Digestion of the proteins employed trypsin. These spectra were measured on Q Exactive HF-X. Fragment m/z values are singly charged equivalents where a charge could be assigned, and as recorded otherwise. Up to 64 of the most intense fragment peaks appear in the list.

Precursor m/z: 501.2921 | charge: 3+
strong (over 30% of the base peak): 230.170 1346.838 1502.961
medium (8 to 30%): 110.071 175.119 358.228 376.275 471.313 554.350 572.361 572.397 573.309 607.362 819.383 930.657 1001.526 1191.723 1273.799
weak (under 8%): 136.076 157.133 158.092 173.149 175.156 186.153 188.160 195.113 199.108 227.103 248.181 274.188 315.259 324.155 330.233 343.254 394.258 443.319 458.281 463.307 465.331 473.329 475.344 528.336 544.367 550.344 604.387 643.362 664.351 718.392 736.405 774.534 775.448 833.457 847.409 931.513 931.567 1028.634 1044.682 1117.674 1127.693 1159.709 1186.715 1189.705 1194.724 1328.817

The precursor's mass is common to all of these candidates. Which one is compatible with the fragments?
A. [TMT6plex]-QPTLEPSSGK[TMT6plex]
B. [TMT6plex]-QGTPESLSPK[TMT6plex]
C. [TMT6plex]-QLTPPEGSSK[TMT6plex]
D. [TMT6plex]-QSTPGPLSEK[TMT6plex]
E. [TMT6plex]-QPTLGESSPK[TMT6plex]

C

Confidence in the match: very strong, 99%
Fragment annotation: intact tag 230.170; internal-PPE 324.155; a1 330.233; b1 358.228; y1 376.275; a2 443.319; y2 463.307; b2 471.313; a3 544.367; y3 550.344; b3-18 554.350; b3 572.361; y4 607.362; y5-18 718.392; y5 736.405; y6 833.457